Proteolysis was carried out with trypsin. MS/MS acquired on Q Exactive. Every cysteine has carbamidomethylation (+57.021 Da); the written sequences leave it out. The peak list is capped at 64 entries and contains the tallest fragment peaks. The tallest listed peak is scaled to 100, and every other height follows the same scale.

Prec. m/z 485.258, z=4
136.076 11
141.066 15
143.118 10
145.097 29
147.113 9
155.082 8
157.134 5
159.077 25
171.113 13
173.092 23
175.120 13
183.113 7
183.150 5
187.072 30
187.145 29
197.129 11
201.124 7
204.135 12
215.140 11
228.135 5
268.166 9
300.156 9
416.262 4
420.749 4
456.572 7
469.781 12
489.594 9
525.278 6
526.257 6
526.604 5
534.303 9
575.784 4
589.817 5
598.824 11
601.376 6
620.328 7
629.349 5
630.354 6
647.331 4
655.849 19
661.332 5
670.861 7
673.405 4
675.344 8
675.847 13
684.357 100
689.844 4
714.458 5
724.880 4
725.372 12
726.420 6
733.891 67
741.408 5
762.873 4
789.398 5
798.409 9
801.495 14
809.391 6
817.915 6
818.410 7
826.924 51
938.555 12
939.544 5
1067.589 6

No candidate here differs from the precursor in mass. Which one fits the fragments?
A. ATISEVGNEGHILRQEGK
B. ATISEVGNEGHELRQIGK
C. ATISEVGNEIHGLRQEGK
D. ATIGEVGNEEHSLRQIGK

Choice D (ATIGEVGNEEHSLRQIGK).

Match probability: 99%
Explained peaks:
143.118,internal IG-CO
145.097,a2+
147.113,y1+
155.082,b2-H2O+
159.077,internal GE-CO
171.113,internal IG
173.092,b2+
183.113,internal SL-H2O
187.072,internal GE
187.145,internal TI-CO
197.129,internal TI-H2O
201.124,internal SL
204.135,y2+
215.140,internal TI
268.166,b3-H2O+
300.156,internal IGE
456.572,y12+++
469.781,y8++
489.594,y13+++
534.303,y9++
589.817,y10-H2O++
598.824,y10++
601.376,y5+
647.331,y11-NH3++
655.849,y11++
675.847,y12-NH3++
684.357,y12++
714.458,y6+
724.880,y13-H2O++
725.372,y13-NH3++
733.891,y13++
798.409,y14++
801.495,y7+
817.915,y15-H2O++
818.410,y15-NH3++
826.924,y15++
938.555,y8+
1067.589,y9+